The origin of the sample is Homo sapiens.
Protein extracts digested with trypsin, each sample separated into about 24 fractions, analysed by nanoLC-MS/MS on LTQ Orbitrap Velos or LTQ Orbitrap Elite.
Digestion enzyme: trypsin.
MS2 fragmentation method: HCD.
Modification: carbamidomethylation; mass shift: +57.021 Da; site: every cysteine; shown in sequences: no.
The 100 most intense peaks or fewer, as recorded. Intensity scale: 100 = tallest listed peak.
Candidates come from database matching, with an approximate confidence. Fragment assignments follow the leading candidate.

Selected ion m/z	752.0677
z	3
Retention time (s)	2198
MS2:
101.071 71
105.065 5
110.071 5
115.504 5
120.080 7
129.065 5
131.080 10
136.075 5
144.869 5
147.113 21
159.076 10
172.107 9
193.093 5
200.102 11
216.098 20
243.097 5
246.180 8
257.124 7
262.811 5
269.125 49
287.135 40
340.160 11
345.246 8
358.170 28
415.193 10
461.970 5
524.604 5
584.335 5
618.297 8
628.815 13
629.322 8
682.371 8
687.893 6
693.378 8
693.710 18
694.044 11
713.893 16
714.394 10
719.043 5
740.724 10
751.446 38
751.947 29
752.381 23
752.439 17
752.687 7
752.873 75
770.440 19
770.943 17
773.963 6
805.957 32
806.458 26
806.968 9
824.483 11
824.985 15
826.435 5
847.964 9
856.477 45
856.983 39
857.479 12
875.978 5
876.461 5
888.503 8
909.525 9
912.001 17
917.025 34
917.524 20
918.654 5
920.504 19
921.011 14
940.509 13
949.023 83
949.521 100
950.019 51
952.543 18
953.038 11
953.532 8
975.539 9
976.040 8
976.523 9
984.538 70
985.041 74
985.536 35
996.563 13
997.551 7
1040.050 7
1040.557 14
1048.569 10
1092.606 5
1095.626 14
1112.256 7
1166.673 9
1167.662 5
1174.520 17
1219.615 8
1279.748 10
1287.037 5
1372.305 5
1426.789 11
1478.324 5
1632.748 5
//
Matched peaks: y1 +K at 147.113; y2 +V at 246.180; y3 +V at 345.246; y8 at 909.525; y9 +S at 996.563; y10 +V at 1095.626; y11 +A at 1166.673; y12 +L at 1279.748; y13 +M(+15.99) at 1426.789; y13++ at 713.893; y14++ +L at 770.440; y15++ +A at 805.957; y16++ +T at 856.477; y17++ +Q at 920.504; y18++ +G at 949.023; y19++ +A at 984.538; y20++ +Q at 1048.569; b2 +AS at 159.076; b3 +Q at 287.135; b4 +A at 358.170; b5 +G at 415.193; y16-CH4SO++ at 824.483; y16-NH3++ at 847.964; y17-NH3++ at 912.001; y18-CH4SO++ at 917.025; y18-NH3++ at 940.509; y19-CH4SO++ at 952.543; y19-H2O++ at 975.539; y20-NH3++ at 1040.050; b3-H2O at 269.125; b4-H2O at 340.160; a2 at 131.080; internal-AG at 129.065; internal-QA-CO at 172.107; internal-QA at 200.102; internal-SQ at 216.098; internal-QAG at 257.124; imm(Q) at 101.071; imm(H) at 110.071; y13++ isotope at 714.394; y14++ isotope at 770.943; y15++ isotope at 806.458; y16-CH4SO++ isotope at 824.985; y16++ isotope at 856.983; y16++ 2nd isotope at 857.479; y18-CH4SO++ isotope at 917.524; y17++ isotope at 921.011; y18++ isotope at 949.521; y18++ 2nd isotope at 950.019; y19-CH4SO++ isotope at 953.038; y19-CH4SO++ 2nd isotope at 953.532; y19-H2O++ isotope at 976.040; y19++ isotope at 985.041; y19++ 2nd isotope at 985.536; y20-NH3++ isotope at 1040.557
Likeliest peptide: ASQAGQTALM(+15.99)LAVSHGRVDVVK
Certainty: confident, 99%
Monoisotopic mass: 2253.1899 Da | Intensity explained: 73% | Cleavages seen: 16 of 21 | Source protein: KN motif and ankyrin repeat domain-containing protein 2 (KANK2, Q63ZY3) | Position in protein: 735-756 | Species: Homo sapiens | Measured neutral mass: 2253.181 Da | Order taken from the database: A1-S2, H15-D19